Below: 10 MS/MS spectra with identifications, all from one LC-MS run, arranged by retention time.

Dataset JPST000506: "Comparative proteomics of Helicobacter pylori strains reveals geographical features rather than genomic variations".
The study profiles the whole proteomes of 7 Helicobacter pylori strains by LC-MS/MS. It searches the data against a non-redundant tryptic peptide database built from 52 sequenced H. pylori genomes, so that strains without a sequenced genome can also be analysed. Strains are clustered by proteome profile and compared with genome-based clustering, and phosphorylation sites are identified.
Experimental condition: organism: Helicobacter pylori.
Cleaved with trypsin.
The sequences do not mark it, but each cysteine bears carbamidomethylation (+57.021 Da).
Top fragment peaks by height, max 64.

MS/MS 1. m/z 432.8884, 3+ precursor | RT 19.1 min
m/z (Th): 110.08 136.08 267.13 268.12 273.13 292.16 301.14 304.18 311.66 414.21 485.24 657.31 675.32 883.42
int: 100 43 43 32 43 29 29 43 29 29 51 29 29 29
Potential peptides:
* HYLAHEIEER | fairly high, 90%
Peak annotations:
  273.13 a(2)
  311.66 b(5)++
  414.21 b(3)
  485.24 b(4)
  883.42 y(7)

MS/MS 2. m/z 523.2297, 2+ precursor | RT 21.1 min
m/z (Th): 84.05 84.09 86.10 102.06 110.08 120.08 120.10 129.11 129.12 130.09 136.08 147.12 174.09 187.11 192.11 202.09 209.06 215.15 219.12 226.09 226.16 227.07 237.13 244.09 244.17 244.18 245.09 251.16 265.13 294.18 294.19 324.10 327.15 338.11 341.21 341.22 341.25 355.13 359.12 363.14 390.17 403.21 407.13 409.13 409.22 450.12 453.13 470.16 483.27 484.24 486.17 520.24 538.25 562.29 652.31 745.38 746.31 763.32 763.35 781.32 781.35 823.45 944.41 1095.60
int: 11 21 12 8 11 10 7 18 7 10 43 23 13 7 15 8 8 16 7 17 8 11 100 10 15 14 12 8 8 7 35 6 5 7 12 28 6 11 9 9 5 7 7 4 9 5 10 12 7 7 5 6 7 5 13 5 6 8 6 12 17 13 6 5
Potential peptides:
* TYENEDFK | fairly high, 90%
Peak annotations:
  294.18 y(2)
  520.24 y(4)-H2O
  538.25 y(4)
  763.32 y(6)-H2O
  781.35 y(6)
  944.41 y(7)

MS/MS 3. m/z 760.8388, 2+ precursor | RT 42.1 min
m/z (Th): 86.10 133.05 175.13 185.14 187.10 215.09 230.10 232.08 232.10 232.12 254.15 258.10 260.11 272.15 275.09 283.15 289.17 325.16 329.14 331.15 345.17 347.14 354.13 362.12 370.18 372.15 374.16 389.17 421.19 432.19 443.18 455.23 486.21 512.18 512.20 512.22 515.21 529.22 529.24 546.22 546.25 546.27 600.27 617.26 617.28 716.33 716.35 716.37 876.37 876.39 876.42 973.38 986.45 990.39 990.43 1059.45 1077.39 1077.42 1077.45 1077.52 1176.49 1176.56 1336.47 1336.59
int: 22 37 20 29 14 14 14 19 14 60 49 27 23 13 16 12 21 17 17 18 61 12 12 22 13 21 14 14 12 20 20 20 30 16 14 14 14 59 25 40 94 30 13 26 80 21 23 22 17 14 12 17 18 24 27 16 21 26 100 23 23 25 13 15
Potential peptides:
* IACVSNCVAPCNR | high, 99%
Peak annotations:
  331.15 internal ACV
  529.22 y(4)-NH3
  546.25 y(4)
  617.28 y(5)
  716.35 y(6)
  876.39 y(7)
  990.43 y(8)
  1059.45 y(9)-H2O
  1077.45 y(9)

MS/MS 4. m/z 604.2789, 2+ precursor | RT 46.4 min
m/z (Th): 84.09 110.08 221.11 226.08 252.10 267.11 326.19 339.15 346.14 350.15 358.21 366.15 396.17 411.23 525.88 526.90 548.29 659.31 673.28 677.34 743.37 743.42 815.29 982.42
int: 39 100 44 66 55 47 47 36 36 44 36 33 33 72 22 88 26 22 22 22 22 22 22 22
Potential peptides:
* [-17.0265]-QNASFEHTYK | fairly high, 90%
Peak annotations:
  226.08 b(2)
  411.23 y(3)
  548.29 y(4)
  659.31 y(5)-H2O

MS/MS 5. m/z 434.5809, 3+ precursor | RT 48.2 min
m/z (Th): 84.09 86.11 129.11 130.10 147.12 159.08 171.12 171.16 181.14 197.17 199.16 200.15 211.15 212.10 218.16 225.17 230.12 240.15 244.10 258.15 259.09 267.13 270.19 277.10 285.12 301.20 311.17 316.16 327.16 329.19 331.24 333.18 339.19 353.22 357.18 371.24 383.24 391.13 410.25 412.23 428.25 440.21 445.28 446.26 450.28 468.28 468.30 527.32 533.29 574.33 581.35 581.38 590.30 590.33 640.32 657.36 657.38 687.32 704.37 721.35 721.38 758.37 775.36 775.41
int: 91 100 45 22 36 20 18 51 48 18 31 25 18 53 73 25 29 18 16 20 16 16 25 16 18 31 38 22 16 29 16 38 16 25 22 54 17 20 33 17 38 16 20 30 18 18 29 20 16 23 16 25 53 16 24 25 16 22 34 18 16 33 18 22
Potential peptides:
* VVASAVANGSLDAK | high, 99%
Peak annotations:
  258.15 y(5)-H2O++
  333.18 y(3)
  410.25 b(5)-H2O
  428.25 b(5)
  446.26 y(4)
  527.32 b(6)
  533.29 y(5)
  590.30 y(6)
  687.32 y(7)-NH3
  704.37 y(7)
  758.37 y(8)-NH3
  775.41 y(8)

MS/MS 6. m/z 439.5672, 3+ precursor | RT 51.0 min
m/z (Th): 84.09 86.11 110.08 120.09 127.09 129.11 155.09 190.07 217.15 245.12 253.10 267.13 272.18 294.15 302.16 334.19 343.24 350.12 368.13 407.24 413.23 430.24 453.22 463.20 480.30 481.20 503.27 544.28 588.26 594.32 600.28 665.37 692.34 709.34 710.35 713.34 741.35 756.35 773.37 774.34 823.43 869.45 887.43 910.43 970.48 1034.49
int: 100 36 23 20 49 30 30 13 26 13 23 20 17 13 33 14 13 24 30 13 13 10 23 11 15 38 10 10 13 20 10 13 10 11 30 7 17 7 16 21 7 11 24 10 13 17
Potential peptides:
* KGPFIDDHLM[+15.9949]K | fairly high, 90%
Peak annotations:
  407.24 y(3)
  430.24 b(4)
  544.28 y(4)
  756.35 b(7)-NH3
  773.37 b(7)
  774.34 y(6)
  823.43 y(7)-CH4SO
  887.43 y(7)
  910.43 b(8)
  1034.49 y(8)

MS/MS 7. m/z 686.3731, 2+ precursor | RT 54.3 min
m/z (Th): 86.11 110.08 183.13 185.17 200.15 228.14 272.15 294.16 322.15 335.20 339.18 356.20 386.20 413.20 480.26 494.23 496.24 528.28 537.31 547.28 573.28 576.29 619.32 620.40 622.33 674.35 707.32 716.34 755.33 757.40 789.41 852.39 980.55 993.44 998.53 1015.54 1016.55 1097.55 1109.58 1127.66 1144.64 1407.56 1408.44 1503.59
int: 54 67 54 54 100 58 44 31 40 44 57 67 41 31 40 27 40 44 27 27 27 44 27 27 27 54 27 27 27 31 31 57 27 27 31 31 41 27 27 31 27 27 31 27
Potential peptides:
* NLQLQTHFDKK | fairly high, 90%
Peak annotations:
  356.20 b(3)
  537.31 y(4)
  674.35 y(5)
  757.40 y(6)-H2O
  998.53 y(8)-H2O
  1016.55 y(8)
  1097.55 b(9)
  1144.64 y(9)

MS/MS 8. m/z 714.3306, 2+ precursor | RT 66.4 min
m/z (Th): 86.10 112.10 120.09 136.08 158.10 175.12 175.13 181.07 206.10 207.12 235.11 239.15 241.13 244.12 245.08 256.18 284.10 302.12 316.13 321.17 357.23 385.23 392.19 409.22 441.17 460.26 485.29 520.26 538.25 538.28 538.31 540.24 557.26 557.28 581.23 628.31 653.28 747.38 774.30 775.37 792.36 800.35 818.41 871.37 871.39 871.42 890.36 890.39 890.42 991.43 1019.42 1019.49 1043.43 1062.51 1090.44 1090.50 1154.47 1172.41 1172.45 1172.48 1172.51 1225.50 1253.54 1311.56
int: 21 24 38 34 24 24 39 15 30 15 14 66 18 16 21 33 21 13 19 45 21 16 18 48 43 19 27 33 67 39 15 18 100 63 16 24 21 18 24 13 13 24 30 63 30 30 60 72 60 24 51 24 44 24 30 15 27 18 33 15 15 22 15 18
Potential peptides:
* VREGDAFDEAYR | high, 99%
Peak annotations:
  175.12 y(1)
  239.15 b(2)-NH3
  357.23 a(3)
  392.19 y(3)-NH3
  409.22 y(3)
  520.26 y(4)-H2O
  538.25 y(4)
  540.24 b(5)-NH3
  557.26 b(5)
  628.31 b(6)
  653.28 y(5)
  747.38 a(7)
  775.37 b(7)
  800.35 y(6)
  871.39 y(7)
  890.39 b(8)
  1043.43 y(9)
  1090.50 b(10)
  1154.47 y(10)-H2O
  1172.48 y(10)
  1253.54 b(11)
  1311.56 y(11)-NH3

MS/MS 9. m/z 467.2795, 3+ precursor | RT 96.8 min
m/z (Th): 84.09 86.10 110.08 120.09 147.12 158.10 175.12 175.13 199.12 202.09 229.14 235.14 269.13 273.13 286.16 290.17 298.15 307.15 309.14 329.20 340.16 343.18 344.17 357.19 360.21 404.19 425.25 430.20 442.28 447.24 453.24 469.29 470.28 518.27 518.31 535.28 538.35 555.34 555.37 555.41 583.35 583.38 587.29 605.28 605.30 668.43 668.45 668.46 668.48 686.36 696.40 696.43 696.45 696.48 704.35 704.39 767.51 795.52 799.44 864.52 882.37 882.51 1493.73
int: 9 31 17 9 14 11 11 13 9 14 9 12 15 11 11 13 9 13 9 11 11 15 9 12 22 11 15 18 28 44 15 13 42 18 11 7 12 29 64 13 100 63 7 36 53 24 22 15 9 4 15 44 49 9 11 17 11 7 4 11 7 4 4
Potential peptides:
* REALLIVSASGGAR | high, 99%
Peak annotations:
  175.12 y(1)
  269.13 b(2)-NH3
  286.16 b(2)
  329.20 a(3)
  340.16 b(3)-NH3
  343.18 y(4)-NH3
  357.19 b(3)
  430.20 y(5)-NH3
  442.28 a(4)
  447.24 y(5)
  453.24 b(4)-NH3
  470.28 b(4)
  518.27 y(6)
  583.35 b(5)
  587.29 y(7)-H2O
  605.30 y(7)
  668.45 a(6)
  686.36 y(8)-H2O
  696.43 b(6)
  704.35 y(8)
  795.52 b(7)
  799.44 y(9)-H2O
  864.52 b(8)-H2O

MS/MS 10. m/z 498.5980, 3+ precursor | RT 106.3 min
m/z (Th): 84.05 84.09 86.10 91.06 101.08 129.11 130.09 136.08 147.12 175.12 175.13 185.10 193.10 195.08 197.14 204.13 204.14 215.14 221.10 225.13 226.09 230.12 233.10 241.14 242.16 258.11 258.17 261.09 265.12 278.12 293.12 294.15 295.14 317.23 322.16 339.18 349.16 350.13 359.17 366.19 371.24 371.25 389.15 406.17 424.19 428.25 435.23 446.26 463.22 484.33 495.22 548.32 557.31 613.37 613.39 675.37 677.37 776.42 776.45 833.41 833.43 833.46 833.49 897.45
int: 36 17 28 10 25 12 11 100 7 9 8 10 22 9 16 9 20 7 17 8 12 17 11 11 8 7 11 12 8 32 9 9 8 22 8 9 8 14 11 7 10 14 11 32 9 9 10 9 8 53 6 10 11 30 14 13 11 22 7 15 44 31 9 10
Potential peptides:
* YNQLQATTQELGK | fairly high, 90%
Peak annotations:
  204.13 y(2)
  389.15 b(3)-NH3
  406.17 b(3)
  428.25 y(4)-H2O
  446.26 y(4)
  675.37 y(6)
  776.42 y(7)